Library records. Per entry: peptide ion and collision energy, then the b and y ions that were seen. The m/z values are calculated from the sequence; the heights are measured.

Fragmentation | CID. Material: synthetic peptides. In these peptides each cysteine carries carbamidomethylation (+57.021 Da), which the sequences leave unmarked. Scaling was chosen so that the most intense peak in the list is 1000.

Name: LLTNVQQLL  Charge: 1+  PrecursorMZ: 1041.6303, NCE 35
- 328.22=19 b3
- 373.24=11 y3
- 442.27=17 b4
- 501.30=83 y4
- 541.33=114 b5
- 600.37=30 y5
- 669.39=189 b6
- 714.41=10 y6
- 797.45=432 b7
- 815.46=86 y7
- 910.54=1000 b8
- 928.55=69 y8

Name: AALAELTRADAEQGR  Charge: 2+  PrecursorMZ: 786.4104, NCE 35
- 232.14=6 y2
- 256.17=20 b3
- 327.20=16 b4
- 360.20=200 y3
- 373.68=1 y7 2+
- 451.73=7 y8 2+
- 456.25=23 b5
- 489.24=27 y4
- 502.25=10 y9 2+
- 542.29=18 b11 2+
- 558.79=144 y10 2+
- 560.28=843 y5
- 569.33=14 b6
- 623.31=12 y11 2+
- 658.83=35 y12 2+
- 670.38=11 b7
- 675.31=87 y6
- 699.35=4 b14 2+
- 715.37=30 y13 2+
- 746.34=155 y7
- 750.89=15 y14 2+
- 826.48=77 b8
- 897.52=37 b9
- 902.44=4 y8
- 1003.49=7 y9
- 1012.54=1000 b10
- 1083.58=64 b11
- 1116.58=5 y10
- 1212.62=281 b12
- 1245.62=1 y11
- 1316.66=2 y12
- 1340.68=41 b13
- 1397.70=59 b14
- 1429.74=1 y13
- 1500.78=1 y14

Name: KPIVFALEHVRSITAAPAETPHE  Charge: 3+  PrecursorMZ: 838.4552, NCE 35
- 285.12=108 y2
- 293.19=3 b5 2+
- 328.71=9 b6 2+
- 339.24=33 b3
- 342.15=8 y6 2+
- 382.17=233 y3
- 390.68=5 y7 2+
- 426.20=11 y8 2+
- 438.31=82 b4
- 483.22=73 y4
- 512.24=6 y10 2+
- 518.30=7 b9 2+
- 585.38=50 b5
- 612.26=34 y5
- 612.30=34 y12 2+
- 645.89=85 b11 2+
- 656.41=64 b6
- 683.30=33 y6
- 689.40=60 b12 2+
- 690.35=47 y13 2+
- 739.88=74 y14 2+
- 745.95=285 b13 2+
- 769.50=71 b7
- 780.35=629 y7
- 796.47=396 b14 2+
- 808.41=253 y15 2+
- 831.99=53 b15 2+
- 851.39=123 y8
- 867.51=1000 b16 2+
- 872.93=89 y16 2+
- 898.54=96 b8
- 916.03=44 b17 2+
- 922.43=103 y9
- 929.48=128 y17 2+
- 951.55=81 b18 2+
- 964.99=205 y18 2+
- 1016.07=331 b19 2+
- 1023.47=200 y10
- 1035.60=76 b9
- 1038.53=370 y19 2+
- 1066.60=624 b20 2+
- 1088.06=386 y20 2+
- 1115.12=21 b21 2+
- 1134.67=72 b10
- 1136.56=48 y11
- 1144.61=261 y21 2+
- 1183.65=139 b22 2+
- 1193.13=435 y22 2+
- 1223.59=40 y12
- 1290.77=4 b11
- 1377.80=4 b12
- 1379.69=13 y13
- 1478.76=5 y14
- 1490.88=9 b13
- 1591.93=3 b14
- 1615.82=3 y15
- 1662.97=9 b15
- 1734.01=17 b16
- 1928.98=1 y18